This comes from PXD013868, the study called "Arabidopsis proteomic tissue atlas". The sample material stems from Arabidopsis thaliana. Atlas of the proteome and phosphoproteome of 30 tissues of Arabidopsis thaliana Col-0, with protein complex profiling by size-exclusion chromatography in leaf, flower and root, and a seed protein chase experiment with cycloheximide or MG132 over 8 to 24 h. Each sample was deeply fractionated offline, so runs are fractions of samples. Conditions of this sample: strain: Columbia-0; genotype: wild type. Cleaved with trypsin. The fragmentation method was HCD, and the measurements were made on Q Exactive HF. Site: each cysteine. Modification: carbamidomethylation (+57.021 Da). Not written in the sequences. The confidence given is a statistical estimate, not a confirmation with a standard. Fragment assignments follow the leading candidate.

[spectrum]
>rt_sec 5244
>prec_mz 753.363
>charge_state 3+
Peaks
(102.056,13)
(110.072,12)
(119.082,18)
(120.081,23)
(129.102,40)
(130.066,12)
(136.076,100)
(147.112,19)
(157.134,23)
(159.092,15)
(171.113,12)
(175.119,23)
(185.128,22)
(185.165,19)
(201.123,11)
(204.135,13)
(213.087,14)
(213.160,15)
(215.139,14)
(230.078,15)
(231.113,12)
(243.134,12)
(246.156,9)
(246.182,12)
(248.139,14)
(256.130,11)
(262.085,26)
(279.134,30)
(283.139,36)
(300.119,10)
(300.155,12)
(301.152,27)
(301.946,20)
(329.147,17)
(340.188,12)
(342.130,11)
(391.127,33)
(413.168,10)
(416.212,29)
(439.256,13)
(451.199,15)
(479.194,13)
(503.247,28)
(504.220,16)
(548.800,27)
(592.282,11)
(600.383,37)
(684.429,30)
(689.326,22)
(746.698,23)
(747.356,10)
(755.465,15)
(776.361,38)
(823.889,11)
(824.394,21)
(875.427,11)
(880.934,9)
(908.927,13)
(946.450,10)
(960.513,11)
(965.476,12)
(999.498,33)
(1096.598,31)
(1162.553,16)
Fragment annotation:
immonium F: 120.08
immonium Y: 136.08
y1: 175.12
b3: 230.08
internal DPS: 300.12
a4: 301.15
b4: 329.15
y5: 600.38
parent-H2O^3+: 747.36
y13^2+: 823.89
b9-NH3: 824.39
y15^2+: 908.93
y16^2+: 965.48
Match: GDGVLGLDNFNDYYDPSLKR
How sure: toss-up, 60%
Other possibilities: GDGVIGLDNFNDYYDPSLKR (long shot, 30%)
The I/L forms fit the peaks equally well.
Precursor neutral mass: 2257.067 Da